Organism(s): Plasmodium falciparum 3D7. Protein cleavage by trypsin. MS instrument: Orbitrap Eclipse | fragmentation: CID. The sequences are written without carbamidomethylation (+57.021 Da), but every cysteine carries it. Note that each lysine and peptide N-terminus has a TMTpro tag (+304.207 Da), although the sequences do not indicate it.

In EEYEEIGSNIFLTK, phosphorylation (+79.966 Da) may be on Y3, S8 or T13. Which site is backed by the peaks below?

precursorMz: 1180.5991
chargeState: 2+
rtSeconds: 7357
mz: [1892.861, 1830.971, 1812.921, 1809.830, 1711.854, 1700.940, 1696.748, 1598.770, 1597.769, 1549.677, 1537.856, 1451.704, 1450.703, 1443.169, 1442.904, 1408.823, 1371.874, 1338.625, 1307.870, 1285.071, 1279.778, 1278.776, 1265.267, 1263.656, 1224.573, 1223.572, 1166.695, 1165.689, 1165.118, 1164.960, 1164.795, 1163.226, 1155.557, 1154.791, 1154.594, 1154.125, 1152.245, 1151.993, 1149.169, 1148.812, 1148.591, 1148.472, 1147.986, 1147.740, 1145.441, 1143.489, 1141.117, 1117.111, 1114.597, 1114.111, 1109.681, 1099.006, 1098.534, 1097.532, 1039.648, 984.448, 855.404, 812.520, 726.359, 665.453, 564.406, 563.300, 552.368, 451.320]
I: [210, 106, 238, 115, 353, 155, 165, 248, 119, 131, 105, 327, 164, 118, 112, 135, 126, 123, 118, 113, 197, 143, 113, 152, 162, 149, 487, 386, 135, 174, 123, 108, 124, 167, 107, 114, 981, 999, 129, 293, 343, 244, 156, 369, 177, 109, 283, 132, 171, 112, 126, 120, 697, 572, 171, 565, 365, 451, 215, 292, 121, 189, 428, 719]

Looking at b(4) at 855.404, b(5) at 984.448 and b(6) at 1097.532, the match is with S8, not with Y3. y(2) at 552.368, y(3) at 665.453 and y(4) at 812.520 will fit S8 but will not fit T13. The modification lies on S8, hence EEYEEIGS[Phospho]NIFLTK.

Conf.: 99%
Ion assignments:
y(1)	451.320
y(2)	552.368
b(2)	563.300
y(3)	665.453
b(3)	726.359
y(4)	812.520
b(4)	855.404
b(5)	984.448
y(6)	1039.648
b(6)	1097.532
b(6) isotope	1098.534
y(8)-H3PO4	1165.689
y(8)-H3PO4 isotope	1166.695
b(8)-H3PO4	1223.572
b(8)-H3PO4 isotope	1224.573
y(8)	1263.656
y(9)-H3PO4	1278.776
y(9)-H3PO4 isotope	1279.778
b(10)-H3PO4	1450.703
b(11)-H3PO4	1597.769
b(13)-NH3	1892.861